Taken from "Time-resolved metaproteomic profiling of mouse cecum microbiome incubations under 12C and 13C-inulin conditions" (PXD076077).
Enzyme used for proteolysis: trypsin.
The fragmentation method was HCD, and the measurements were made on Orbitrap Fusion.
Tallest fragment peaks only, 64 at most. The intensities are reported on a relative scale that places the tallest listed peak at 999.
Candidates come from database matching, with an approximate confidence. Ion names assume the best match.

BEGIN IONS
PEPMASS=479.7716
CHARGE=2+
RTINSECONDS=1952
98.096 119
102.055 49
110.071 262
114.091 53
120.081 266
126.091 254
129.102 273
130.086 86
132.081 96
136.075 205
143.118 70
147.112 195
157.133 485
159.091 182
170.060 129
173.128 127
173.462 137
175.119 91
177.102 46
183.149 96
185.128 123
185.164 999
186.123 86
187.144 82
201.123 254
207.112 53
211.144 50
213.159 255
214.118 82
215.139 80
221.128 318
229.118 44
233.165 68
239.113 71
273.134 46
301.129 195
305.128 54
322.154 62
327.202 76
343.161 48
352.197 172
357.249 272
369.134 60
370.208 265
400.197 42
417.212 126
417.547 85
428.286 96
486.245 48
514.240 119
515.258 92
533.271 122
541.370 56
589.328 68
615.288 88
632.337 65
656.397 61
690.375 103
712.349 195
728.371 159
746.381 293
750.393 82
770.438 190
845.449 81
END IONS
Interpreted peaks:
| m/z | ion |
|---|---|
| 185.164 | a2 |
| 746.381 | y6 |
| 370.208 | y3 |
| 110.071 | H immonium |
| 213.159 | b2 |
| 136.075 | Y immonium |
| 352.197 | y3-18 |
| 728.371 | y6-18 |
| 533.271 | y4 |
| 514.240 | int. NVYH |
| 515.258 | y4-18 |
| 845.449 | y7 |
| 215.139 | y2-18 |
| 327.202 | b3 |
| 589.328 | b5 |
| 632.337 | y5 |
| 114.091 | y1-18 |
| 400.197 | int. VYH |
ID: IVNVYHTL (confidence 99%)
Mods: none
Calculated mass: 957.5284 Da
Precursor error: +0.3 ppm
Cleavages seen: 5 of 7
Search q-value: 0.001
Measured neutral mass: 957.529 Da
Termini: one end was not made by the enzyme